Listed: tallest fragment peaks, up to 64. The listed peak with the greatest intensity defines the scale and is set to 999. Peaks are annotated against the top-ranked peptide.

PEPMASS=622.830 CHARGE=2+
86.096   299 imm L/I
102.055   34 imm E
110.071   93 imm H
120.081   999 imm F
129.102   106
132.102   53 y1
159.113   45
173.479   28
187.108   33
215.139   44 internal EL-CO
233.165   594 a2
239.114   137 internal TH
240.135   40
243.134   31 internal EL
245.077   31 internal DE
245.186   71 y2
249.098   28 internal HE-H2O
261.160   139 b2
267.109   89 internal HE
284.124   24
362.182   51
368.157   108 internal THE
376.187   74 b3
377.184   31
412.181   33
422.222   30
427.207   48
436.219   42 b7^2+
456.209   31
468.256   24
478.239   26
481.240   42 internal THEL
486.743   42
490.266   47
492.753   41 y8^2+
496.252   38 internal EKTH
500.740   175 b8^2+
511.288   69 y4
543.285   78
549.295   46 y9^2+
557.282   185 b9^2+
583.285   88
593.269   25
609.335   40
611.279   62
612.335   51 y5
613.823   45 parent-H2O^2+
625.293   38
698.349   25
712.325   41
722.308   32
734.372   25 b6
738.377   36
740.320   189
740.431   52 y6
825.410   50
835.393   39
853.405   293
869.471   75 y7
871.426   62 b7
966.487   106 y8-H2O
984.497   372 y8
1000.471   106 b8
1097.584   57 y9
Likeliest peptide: FLDEKTHELL
Confidence: confident, 99%
Alternatives: none in contention
Mods: none; Matched intensity: 72%; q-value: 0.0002; Observed mass: 1243.645 Da; Stretches of unproven order: none

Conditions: Species: Homo sapiens. The sample: run type: fraction series; strain: SK-N-MC expressing HLA-A*02:01; material: cells; health: Ewing sarcoma; treatment: interferon gamma; dose: 100 IU/mL; time: 24 h; extract: HLA class I peptides (bb7.2 immunoprecipitation); fraction: 2. The peptides under study were measured in the absence of a protease digestion step. Fragmentation was carried out by HCD, with Orbitrap Fusion as the instrument.